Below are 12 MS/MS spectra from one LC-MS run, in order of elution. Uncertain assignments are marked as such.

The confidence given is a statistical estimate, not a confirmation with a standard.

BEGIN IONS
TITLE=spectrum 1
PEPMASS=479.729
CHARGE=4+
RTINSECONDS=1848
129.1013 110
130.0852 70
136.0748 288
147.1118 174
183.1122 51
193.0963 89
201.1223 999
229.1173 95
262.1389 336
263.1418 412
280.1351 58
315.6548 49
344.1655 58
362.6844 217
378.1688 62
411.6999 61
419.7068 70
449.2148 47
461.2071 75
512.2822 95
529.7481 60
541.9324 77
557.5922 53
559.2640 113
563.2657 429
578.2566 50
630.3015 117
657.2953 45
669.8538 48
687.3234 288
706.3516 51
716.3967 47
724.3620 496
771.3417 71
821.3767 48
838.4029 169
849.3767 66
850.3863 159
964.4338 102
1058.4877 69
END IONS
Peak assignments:
y1-H2O+ 129.10
y1-NH3+ 130.09
Imm-Y 136.07
y1+ 147.11
a2+ 201.12
b2+ 229.12
y6++ 362.68
y7++ 419.71
b9-H2O++ 449.21
y4+ 512.28
y9++ 529.75
y15+++ 563.27
internal PDHVE 578.26
y6-H2O+ 706.35
y6+ 724.36
b14++ 771.34
y7-NH3+ 821.38
y7+ 838.40
y9+ 1058.49
First choice: DLSRPM[+15.9949]AAGYNPDHVEK
Confidence: strong, 90%

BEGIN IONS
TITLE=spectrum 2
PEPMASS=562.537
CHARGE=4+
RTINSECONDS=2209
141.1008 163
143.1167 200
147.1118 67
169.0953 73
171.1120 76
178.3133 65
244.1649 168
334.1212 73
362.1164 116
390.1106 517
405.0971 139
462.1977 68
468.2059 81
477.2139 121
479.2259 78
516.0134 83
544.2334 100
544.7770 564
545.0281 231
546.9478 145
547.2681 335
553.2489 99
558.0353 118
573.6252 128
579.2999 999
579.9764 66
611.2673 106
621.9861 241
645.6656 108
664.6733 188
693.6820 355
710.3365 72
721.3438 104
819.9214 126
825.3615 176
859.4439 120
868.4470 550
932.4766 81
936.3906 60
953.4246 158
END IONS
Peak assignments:
a2+ 141.10
b2+ 169.10
y20++++ 544.78
y20++++ M+1 545.03
y13+++ 546.95
precursor-H2O++++ 558.04
y14+++ 579.30
y16+++ 621.99
y17+++ 645.67
y18+++ 664.67
y19+++ 693.68
y13++ 819.92
y14-H2O++ 859.44
y14++ 868.45
y16++ 932.48
First choice: APSGAGAPPQDEYDRLPPRPR
Confidence: strong, 90%

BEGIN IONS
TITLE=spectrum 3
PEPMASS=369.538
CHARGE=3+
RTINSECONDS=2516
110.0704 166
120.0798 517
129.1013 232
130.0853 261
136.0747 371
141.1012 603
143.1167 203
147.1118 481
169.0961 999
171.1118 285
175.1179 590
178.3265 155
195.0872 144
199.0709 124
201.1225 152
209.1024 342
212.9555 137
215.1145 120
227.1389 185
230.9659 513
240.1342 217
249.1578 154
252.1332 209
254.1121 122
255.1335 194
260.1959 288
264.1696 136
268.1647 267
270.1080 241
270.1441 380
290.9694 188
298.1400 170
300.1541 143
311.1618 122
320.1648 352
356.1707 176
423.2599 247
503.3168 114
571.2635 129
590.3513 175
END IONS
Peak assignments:
Imm-H 110.07
Imm-F 120.08
y1-H2O+ 129.10
y1-NH3+ 130.09
Imm-Y 136.07
y1+ 147.11
b2+ 209.10
y2+ 260.20
b3+ 356.17
y3+ 423.26
b5+ 571.26
First choice: AHFTNLYIK
Confidence: very strong, 99%

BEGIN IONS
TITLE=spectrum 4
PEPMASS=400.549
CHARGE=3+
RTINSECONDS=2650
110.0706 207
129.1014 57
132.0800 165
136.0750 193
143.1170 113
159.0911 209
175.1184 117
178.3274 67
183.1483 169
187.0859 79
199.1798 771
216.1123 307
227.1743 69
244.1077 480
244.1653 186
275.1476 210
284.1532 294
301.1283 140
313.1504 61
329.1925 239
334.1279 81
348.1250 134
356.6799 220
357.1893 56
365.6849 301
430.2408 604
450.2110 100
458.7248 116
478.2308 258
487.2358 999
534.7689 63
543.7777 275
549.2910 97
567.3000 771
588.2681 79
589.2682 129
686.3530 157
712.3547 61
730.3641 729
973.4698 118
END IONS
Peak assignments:
Imm-H 110.07
Imm-Y 136.08
Imm-W 159.09
y1+ 175.12
a2+ 199.18
internal GW-CO 216.11
b2+ 227.17
internal GW 244.11
y5-H2O++ 275.15
y5++ 284.15
internal YH 301.13
y3+ 329.19
y6-H2O++ 356.68
internal IGW 357.19
y6++ 365.68
y4+ 430.24
y7-NH3++ 450.21
y7++ 458.72
y8-H2O++ 478.23
y8++ 487.24
y9-H2O++ 534.77
y9++ 543.78
y5-H2O+ 549.29
y5+ 567.30
y6-H2O+ 712.35
y6+ 730.36
y8+ 973.47
First choice: LIGWYHTGPR
Confidence: very strong, 99%

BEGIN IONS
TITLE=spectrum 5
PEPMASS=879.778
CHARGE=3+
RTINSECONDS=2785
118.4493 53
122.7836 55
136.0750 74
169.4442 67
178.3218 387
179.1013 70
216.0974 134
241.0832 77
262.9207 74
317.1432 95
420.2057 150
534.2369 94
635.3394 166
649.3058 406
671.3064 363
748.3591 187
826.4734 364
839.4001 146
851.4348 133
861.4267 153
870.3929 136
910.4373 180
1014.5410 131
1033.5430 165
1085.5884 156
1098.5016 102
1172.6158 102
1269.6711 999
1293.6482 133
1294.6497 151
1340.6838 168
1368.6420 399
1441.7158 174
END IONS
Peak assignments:
internal STQ 317.14
b8++ 420.21
y13++ 635.34
b13++ 649.31
b6+ 671.31
y8+ 826.47
b8+ 839.40
b9+ 910.44
y10+ 1014.54
y11+ 1085.59
b11+ 1098.50
y12+ 1172.62
y13+ 1269.67
b14+ 1368.64
First choice: RAEEGQPAASTQAAPSASTPLGGVVER
Confidence: strong, 90%

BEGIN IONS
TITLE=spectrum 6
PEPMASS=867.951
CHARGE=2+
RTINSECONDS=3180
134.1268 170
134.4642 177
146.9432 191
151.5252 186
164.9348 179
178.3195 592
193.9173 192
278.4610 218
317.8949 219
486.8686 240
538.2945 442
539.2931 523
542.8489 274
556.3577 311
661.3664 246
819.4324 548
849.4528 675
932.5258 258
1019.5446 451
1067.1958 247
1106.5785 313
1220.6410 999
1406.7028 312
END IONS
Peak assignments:
y8+ 819.43
y9+ 932.53
y10+ 1019.54
y11+ 1106.58
y12+ 1220.64
y14+ 1406.70
First choice: IGSASVNSSLSSLSAQAR
Confidence: strong, 90%

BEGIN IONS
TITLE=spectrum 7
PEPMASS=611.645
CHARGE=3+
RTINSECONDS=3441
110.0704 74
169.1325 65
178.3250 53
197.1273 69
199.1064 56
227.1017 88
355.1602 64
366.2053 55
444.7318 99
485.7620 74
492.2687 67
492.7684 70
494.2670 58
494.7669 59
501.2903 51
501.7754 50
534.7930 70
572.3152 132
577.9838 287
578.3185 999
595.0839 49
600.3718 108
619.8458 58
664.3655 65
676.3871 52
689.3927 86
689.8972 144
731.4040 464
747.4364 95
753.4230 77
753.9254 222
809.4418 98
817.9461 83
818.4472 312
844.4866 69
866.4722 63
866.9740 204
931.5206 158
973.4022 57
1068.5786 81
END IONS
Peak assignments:
Imm-H 110.07
y6+ 600.37
y7+ 747.44
b9+ 973.40
First choice: SETM[+15.9949]HGVTNLFVAPSVK
Confidence: weak, 60%
Looks chimeric with: VPEGAPLVHSLPATSSLR, 3+, precursor 611.01. Ions: b2+ 197.13, b7+ 664.37, y7+ 731.40, y8+ 844.49, y9+ 931.52, y10+ 1068.58

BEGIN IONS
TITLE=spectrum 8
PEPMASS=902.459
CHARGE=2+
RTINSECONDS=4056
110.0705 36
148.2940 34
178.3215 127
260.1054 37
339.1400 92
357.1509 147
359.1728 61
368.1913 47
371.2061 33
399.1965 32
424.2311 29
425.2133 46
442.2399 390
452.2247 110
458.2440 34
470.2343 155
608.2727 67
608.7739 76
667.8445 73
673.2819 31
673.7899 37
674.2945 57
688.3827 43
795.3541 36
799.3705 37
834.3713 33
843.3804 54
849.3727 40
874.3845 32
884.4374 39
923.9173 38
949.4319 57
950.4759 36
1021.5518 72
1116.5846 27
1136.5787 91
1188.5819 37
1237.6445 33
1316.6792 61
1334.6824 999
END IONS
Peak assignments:
b6-H2O+ 339.14
b6+ 357.15
a7+ 442.24
b7-H2O+ 452.22
b7+ 470.23
y12++ 667.84
y6+ 688.38
y9+ 1021.55
y10+ 1136.58
y12-H2O+ 1316.68
y12+ 1334.68
First choice: AGGGGGIPTDAYVAVEEIK
Confidence: strong, 90%

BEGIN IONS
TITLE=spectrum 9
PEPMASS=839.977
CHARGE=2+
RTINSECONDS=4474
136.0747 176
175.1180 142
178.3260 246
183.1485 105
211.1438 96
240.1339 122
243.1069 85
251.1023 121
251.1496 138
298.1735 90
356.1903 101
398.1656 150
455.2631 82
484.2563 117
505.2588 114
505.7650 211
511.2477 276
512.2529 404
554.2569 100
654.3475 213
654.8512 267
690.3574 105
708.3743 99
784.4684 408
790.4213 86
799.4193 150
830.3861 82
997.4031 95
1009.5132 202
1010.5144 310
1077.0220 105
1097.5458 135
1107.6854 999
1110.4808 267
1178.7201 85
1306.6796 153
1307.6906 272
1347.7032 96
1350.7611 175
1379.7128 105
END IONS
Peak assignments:
y1+ 175.12
b3-H2O+ 240.13
internal PIS 298.17
b7-H2O+ 554.26
y7+ 784.47
y10+ 1107.69
y11+ 1178.72
y13+ 1350.76
First choice: GTVADGAPIIPISAQLR
Confidence: strong, 90%

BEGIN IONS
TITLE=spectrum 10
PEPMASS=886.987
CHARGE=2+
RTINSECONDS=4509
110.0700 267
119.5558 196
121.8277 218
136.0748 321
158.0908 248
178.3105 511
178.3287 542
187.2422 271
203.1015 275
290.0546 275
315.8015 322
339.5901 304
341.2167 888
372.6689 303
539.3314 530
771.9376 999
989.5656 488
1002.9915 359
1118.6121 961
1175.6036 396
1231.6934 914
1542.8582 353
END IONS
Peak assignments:
Imm-Y 136.07
a2+ 203.10
y3+ 341.22
y14++ 771.94
y9+ 989.57
y10+ 1118.61
y11+ 1231.69
y14+ 1542.86
First choice: TEPTLIETAIVYTPPK
Confidence: strong, 90%

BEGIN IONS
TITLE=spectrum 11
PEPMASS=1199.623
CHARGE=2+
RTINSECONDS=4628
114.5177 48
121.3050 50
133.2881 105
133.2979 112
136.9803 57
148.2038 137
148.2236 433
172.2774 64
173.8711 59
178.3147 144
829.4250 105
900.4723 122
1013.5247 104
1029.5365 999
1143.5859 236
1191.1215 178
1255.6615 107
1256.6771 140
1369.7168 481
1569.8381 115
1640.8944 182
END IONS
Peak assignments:
b9+ 829.43
b10+ 900.47
b11+ 1013.52
y9+ 1029.54
y10+ 1143.59
precursor-NH3++ 1191.12
b13+ 1255.66
y11+ 1256.68
b14+ 1369.72
y14+ 1569.84
y15+ 1640.89
First choice: KGDIVGGMAALELNPPPEYLASR
Confidence: strong, 90%

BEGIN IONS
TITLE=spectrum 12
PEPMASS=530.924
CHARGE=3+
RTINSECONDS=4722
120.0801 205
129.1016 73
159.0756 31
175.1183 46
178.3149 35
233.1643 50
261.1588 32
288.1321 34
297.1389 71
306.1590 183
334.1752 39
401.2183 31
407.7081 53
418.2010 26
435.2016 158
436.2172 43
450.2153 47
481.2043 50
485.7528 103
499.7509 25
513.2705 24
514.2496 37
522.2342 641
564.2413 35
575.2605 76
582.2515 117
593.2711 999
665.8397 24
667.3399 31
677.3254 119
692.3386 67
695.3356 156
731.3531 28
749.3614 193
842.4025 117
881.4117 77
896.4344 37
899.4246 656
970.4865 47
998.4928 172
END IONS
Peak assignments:
Imm-F 120.08
internal AS 159.08
y1+ 175.12
internal LF-CO 233.16
internal LF 261.16
y5-H2O++ 288.13
y5++ 297.14
y2+ 306.16
y3+ 435.20
b8++ 450.22
b4+ 481.20
b9++ 499.75
y4+ 522.23
b5-H2O+ 564.24
y5-H2O+ 575.26
b5+ 582.25
y5+ 593.27
a6+ 667.34
b6-H2O+ 677.33
y6+ 692.34
b6+ 695.34
y7-H2O+ 731.35
y7+ 749.36
b7+ 842.40
b8-H2O+ 881.41
y8+ 896.43
b8+ 899.42
b9+ 998.49
First choice: DDLHTLFGVASEMR
Confidence: very strong, 99%

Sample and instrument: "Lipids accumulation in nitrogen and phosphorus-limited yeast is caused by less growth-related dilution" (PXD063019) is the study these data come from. Species listed for the study: Yarrowia lipolytica and Rhodotorula toruloides. Recorded for this sample: strain: IFO0880; material: cells; method: label-free data-dependent acquisition, Orbitrap Fusion Lumos. The protease used was trypsin. For these spectra the fragmentation method was HCD.